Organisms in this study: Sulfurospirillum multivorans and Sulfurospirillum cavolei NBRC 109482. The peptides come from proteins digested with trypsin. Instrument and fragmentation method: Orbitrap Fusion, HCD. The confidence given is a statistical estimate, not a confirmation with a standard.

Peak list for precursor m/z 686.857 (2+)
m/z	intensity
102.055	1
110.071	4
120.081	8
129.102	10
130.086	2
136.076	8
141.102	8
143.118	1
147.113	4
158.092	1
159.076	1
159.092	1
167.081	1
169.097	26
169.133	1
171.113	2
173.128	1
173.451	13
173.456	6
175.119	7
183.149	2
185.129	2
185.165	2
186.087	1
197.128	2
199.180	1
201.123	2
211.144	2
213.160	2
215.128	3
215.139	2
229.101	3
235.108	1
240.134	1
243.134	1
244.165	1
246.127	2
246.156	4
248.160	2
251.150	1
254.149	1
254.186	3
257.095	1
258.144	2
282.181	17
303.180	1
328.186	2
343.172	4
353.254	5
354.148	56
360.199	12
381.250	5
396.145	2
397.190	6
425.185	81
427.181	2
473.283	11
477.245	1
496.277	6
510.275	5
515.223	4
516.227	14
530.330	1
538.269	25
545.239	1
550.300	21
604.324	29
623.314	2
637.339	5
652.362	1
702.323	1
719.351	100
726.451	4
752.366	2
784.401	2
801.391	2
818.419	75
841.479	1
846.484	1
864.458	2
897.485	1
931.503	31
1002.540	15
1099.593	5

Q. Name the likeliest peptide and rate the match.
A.
1. C[Carbamidomethyl]LPALVDMINAR | firm, 99%

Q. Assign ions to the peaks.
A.
* 141.102 = PA-28 internal
* 158.092 = y(1)-17
* 169.097 = PA internal
* 175.119 = y(1)
* 183.149 = LP-28 internal
* 185.129 = AL internal
* 185.165 = LV-28 internal
* 186.087 = NA internal
* 211.144 = LP internal
* 213.160 = LV internal
* 246.127 = a(2)
* 246.156 = y(2)
* 282.181 = LPA internal
* 328.186 = LVD internal
* 343.172 = y(3)-17
* 360.199 = y(3)
* 381.250 = PALV internal
* 473.283 = y(4)
* 496.277 = PALVD internal
* 550.300 = y(10)^2
* 604.324 = y(5)
* 702.323 = y(6)-17
* 719.351 = y(6)
* 801.391 = y(7)-17
* 818.419 = y(7)
* 931.503 = y(8)
* 1002.540 = y(9)
* 1099.593 = y(10)

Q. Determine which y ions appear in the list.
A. y1, y2, y3, y4, y5, y6, y7, y8, y9 and y10.